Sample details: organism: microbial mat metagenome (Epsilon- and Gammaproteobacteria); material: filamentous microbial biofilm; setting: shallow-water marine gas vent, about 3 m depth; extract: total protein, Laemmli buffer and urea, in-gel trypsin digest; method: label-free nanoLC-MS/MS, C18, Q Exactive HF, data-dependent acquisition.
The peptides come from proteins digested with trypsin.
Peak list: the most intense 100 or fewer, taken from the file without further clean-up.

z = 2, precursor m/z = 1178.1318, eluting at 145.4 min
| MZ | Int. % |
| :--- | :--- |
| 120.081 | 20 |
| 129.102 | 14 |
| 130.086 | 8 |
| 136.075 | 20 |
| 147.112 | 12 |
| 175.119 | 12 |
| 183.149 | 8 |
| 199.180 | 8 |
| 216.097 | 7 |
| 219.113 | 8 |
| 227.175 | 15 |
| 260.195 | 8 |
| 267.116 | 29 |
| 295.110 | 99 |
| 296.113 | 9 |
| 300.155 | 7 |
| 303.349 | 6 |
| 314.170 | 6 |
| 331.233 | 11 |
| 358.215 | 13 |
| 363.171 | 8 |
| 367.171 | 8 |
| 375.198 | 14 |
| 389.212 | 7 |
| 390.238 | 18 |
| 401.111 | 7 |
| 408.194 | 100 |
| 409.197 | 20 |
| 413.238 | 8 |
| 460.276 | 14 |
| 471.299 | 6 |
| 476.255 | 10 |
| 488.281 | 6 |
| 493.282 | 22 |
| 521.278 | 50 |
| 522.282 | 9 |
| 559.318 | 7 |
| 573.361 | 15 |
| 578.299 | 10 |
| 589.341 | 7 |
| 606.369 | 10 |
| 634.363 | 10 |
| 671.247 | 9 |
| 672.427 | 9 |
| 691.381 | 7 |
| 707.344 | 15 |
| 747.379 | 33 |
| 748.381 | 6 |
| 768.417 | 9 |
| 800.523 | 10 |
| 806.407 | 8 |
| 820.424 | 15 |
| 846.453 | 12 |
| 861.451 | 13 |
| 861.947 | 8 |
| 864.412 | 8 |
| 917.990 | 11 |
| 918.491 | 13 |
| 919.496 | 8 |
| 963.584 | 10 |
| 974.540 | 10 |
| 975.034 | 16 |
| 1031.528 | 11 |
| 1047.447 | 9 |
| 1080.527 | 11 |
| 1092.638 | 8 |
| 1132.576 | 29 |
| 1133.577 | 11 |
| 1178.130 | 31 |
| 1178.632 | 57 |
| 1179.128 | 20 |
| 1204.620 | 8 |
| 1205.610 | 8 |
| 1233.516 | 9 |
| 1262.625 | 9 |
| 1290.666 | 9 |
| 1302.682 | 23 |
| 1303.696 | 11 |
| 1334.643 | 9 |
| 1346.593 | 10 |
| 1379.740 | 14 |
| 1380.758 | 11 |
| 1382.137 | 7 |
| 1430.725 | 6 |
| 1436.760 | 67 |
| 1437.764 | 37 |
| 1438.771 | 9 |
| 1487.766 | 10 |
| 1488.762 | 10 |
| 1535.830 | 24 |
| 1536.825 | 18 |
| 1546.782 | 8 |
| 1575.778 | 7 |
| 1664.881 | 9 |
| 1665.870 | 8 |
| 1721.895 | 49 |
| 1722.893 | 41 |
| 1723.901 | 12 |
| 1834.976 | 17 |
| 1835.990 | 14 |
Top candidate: YMILLGEVGGTEEYKVIEAIK, 0.99
Chemical formula: C108H175N23O33S
Backbone bonds with an ion: 17 of 20
Peak labels:
* 147.112 = y1
* 260.195 = y2
* 331.233 = y3
* 460.276 = y4
* 573.361 = y5
* 672.427 = y6
* 800.523 = y7
* 963.584 = y8
* 1092.638 = y9
* 1379.740 = y12
* 1436.760 = y13
* 1535.830 = y14
* 768.417 = y14++
* 1664.881 = y15
* 1721.895 = y16
* 861.451 = y16++
* 1834.976 = y17
* 917.990 = y17++
* 974.540 = y18++
* 295.110 = b2
* 408.194 = b3
* 521.278 = b4
* 634.363 = b5
* 691.381 = b6
* 820.424 = b7
* 129.102 = y1-H2O
* 130.086 = y1-NH3
* 267.116 = a2
* 493.282 = a4
* 606.369 = a5
* 1178.130 = parent++
* 199.180 = int. IL-CO
* 216.097 = int. GGT
* 227.175 = int. IL
* 300.155 = int. LGE
* 314.170 = int. IEA
* 358.215 = int. MIL
* 413.238 = int. LLGE
* 471.299 = int. MILL
* 136.075 = imm(Y)
* 296.113 = b2 13C
* 409.197 = b3 13C
* 522.282 = b4 13C
* 861.947 = y16++ 13C
* 918.491 = y17++ 13C
* 975.034 = y18++ 13C
* 1178.632 = parent++ 13C
* 1179.128 = parent++ 13C2
* 1437.764 = y13 13C
* 1438.771 = y13 13C2
* 1536.825 = y14 13C
* 1665.870 = y15 13C
* 1722.893 = y16 13C
* 1723.901 = y16 13C2
* 1835.990 = y17 13C